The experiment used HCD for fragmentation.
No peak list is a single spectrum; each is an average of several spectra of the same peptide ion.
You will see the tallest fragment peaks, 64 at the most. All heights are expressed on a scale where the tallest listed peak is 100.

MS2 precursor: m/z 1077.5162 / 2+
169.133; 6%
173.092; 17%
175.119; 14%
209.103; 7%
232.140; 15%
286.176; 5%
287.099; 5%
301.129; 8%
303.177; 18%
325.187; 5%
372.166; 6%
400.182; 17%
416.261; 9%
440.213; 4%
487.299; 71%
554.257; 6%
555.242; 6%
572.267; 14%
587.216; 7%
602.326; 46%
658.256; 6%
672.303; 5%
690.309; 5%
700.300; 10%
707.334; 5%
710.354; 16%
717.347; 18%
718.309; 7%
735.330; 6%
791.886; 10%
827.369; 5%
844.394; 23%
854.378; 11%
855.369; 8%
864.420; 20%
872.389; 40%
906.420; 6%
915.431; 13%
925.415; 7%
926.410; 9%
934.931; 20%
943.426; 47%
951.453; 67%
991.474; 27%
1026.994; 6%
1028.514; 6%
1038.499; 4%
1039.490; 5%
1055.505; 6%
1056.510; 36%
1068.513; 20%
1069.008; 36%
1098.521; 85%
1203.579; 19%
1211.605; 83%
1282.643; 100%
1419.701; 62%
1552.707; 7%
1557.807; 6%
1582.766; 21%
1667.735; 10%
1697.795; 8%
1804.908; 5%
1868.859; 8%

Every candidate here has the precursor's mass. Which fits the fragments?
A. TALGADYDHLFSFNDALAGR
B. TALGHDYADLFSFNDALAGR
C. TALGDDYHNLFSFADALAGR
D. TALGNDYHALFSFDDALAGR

Option D.

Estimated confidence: confident
Peak annotations: y1 at 175.119 | y2 at 232.140 | y3 at 303.177 | y4 at 416.261 | y5 at 487.299 | y6 at 602.326 | y7 at 717.347 | y8 at 864.420 | y9 at 951.453 | y10 at 1098.521 | y11 at 1211.605 | y12 at 1282.643 | y13 at 1419.701 | y13^2 at 710.354 | y14 at 1582.766 | y14^2 at 791.886 | y15 at 1697.795 | y16^2 at 906.420 | y17 at 1868.859 | y17^2 at 934.931 | y18^2 at 991.474 | y19^2 at 1026.994 | b2 at 173.092 | b3 at 286.176 | b6 at 572.267 | b7 at 735.330 | b8 at 872.389 | b9 at 943.426 | b10 at 1056.510 | b11 at 1203.579 | b14 at 1552.707 | b15 at 1667.735 | b4-18 at 325.187 | b5-17 at 440.213 | b6-18 at 554.257 | b6-17 at 555.242 | b7-17 at 718.309 | b8-18 at 854.378 | b8-17 at 855.369 | b9-18 at 925.415 | b10-18 at 1038.499 | b10-17 at 1039.490 | a7 at 707.334 | a8 at 844.394 | a9 at 915.431 | a10 at 1028.514 | p-18^2 at 1068.513 | p-17^2 at 1069.008 | int(HA) at 209.103 | int(GND) at 287.099 | int(YH) at 301.129 | int(YHA) at 372.166 | int(LGND) at 400.182